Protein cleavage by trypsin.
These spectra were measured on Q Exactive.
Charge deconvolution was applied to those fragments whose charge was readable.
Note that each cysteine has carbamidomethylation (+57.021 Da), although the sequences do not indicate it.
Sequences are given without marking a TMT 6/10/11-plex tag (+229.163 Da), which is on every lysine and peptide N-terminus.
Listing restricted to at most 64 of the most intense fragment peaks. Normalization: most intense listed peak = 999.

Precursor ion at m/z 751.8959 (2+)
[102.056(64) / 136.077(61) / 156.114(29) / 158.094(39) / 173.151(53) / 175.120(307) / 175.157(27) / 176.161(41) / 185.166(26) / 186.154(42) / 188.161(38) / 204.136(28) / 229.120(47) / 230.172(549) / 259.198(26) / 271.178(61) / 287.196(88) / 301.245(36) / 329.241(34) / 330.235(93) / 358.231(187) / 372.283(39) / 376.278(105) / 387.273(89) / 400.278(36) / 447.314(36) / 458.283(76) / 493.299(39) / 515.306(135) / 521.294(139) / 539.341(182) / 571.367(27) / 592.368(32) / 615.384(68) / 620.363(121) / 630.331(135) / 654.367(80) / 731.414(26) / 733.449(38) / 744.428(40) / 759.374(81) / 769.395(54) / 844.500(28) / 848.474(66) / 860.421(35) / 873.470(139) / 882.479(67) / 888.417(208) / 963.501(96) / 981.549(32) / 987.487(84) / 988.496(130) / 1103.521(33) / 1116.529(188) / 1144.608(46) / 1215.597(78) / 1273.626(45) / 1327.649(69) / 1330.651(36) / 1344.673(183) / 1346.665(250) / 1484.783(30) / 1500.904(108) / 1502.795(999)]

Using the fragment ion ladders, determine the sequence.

The precursor is at m/z 751.8959, its charge is 2+, and its neutral mass is 1501.777 Da.

y fragments, read from the C-terminus, starting with one water and one proton (19.018):
y1 175.120: +156.102 = R
y3 387.273: +212.153 = a gap consistent with L/I + V
y5 615.384: +228.111 = a gap consistent with D + L/I, or E + V, or M + P
y6 744.428: +129.044 = E
y7 873.470: +129.042 = E
y8 988.496: +115.026 = D
y9 1103.521: +115.025 = D
Spacing between the final y ion and MH+: 399.26 = a gap consistent with A + V, or G + L/I, after taking off the terminal +229.16

b series, N-terminal end first, starting from the mass of a proton (1.007):
b1 287.196: +286.189 = G with the terminal +229.16
b2 400.278: +113.082 = L/I
b3 515.306: +115.028 = D
b4 630.331: +115.025 = D
b5 759.374: +129.043 = E
b6 888.417: +129.043 = E
b7 987.487: +99.070 = V
b8 1116.529: +129.042 = E
b9 1215.597: +99.068 = V
Difference between MH+ less water and the last b ion: 269.18 = a gap consistent with L/I + R

From b 1215.597, y 175.120 and the neutral mass: 113.07 = L/I

Peptide match GLDDEEVEVIR; calc. mass 1501.783 Da. These steps cannot tell L from I.

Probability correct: 99%
Ions assigned: 102.056 is imm(E) | 158.094 is y1-NH3 | 175.120 is y1 | 230.172 is intact tag | 259.198 is a1 | 271.178 is y2-NH3 | 287.196 is b1 | 372.283 is a2 | 387.273 is y3 | 400.278 is b2 | 515.306 is b3 | 615.384 is y5 | 630.331 is b4 | 744.428 is y6 | 759.374 is b5 | 860.421 is a6 | 873.470 is y7 | 888.417 is b6 | 987.487 is b7 | 988.496 is y8 | 1103.521 is y9 | 1116.529 is b8 | 1215.597 is b9 | 1502.795 is parent